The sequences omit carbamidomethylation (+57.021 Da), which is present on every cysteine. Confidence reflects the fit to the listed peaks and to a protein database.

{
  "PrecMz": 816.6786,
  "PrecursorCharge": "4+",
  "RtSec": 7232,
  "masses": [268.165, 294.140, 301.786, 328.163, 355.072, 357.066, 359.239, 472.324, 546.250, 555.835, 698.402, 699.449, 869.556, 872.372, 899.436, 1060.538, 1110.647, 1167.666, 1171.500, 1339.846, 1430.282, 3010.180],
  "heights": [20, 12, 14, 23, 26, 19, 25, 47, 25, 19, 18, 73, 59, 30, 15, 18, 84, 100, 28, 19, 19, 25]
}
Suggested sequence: LVGDGEWDPTTPFTEAIGPLGPGSGINILALR 0.60; or something unlisted 0.40
Peak assignments: 268.165 internal IGP, 359.239 y3, 472.324 y4, 546.250 internal PFTEA, 555.835 y11++, 699.449 y6, 869.556 y8, 872.372 b8, 1110.647 y11, 1167.666 y12

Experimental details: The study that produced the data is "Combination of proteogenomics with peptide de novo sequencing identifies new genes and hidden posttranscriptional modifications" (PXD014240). The sample was prepared from Sordaria macrospora. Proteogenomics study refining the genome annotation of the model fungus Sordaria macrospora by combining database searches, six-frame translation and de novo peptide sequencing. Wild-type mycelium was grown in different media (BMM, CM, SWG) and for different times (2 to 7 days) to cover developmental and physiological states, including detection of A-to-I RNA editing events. Recorded for this sample: strain: R19027 (wild type); genotype: wild type; genome: PRJNA391581; material: mycelium; time: 7 days; medium: BMM liquid medium; method: trypsin digestion, pH 8. Cleaved with trypsin.